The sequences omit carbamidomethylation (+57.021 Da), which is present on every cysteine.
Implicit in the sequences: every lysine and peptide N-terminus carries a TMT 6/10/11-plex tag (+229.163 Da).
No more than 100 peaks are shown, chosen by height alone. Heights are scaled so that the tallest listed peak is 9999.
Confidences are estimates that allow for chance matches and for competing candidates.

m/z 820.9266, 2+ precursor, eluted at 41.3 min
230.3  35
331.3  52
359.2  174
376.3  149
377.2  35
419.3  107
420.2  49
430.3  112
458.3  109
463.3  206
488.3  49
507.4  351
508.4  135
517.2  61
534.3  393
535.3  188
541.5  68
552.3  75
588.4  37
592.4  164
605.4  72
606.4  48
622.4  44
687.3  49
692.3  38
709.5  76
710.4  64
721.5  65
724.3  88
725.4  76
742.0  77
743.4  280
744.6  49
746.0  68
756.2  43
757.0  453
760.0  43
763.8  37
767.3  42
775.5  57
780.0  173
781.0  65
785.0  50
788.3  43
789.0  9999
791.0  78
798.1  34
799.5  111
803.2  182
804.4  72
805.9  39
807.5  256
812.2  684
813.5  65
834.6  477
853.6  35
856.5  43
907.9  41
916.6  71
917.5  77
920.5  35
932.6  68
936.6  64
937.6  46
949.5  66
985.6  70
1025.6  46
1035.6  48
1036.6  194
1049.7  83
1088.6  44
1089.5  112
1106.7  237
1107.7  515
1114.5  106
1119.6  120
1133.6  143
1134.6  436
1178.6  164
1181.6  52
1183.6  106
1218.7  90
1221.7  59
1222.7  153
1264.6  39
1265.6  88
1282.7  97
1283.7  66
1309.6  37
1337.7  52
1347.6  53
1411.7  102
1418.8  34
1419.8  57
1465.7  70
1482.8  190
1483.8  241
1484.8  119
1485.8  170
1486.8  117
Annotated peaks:
y2 463.3
b5 807.5
parent-H2O²⁺ 812.2
y5 834.6
Peptide call: EVM(ox)SDLEESK (confidence 99%)
Elemental formula: C63[13C]8H119N13[15N]2O26S
Mass error: +0.4 ppm
Explained intensity: 8%
Bonds covered: 2 of 9
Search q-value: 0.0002
Protein: AMP deaminase 2 (AMPD2, Q01433)

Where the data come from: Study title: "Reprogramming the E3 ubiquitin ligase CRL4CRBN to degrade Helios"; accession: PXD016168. The sample derives from Homo sapiens. Experimental condition: run type: fraction series; strain: Jurkat; material: cells; health: T-cell acute lymphoblastic leukemia cell line; time: 4 hours; tmt channels: vehicle (DMSO) x3, ALV1 1 µM, ALV2 1 µM; fraction: 16. Digestion of the proteins employed trypsin. The mass spectrometer used was Orbitrap Fusion Lumos, with CID as the fragmentation method. Fragment masses are of low resolution, good to about 0.5 m/z.